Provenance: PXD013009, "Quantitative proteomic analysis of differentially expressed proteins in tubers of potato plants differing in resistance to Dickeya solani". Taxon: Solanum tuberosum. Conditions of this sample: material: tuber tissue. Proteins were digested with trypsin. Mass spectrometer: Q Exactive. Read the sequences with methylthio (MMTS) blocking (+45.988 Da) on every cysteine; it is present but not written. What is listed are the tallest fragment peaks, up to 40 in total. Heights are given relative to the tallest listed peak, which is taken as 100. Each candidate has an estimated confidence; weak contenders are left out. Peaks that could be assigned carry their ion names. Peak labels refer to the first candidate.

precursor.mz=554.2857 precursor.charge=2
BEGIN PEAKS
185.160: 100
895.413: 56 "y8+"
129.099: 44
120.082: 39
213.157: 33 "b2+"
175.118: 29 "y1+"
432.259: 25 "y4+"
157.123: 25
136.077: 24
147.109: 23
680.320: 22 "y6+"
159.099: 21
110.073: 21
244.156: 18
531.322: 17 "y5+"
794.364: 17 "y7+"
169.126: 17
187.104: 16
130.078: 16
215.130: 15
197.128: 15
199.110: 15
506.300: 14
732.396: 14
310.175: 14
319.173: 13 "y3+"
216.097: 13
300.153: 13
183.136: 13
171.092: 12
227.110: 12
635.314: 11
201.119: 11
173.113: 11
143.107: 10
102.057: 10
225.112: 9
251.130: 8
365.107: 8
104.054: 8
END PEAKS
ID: LVTNCVLSGR
Reliability: 99%
Elemental formula: C45H82N14O14S2
Share of listed intensity explained: 26%
Backbone bonds with an ion: 7 of 9
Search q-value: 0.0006
Order not shown by the fragments: L1-V2, S8-G9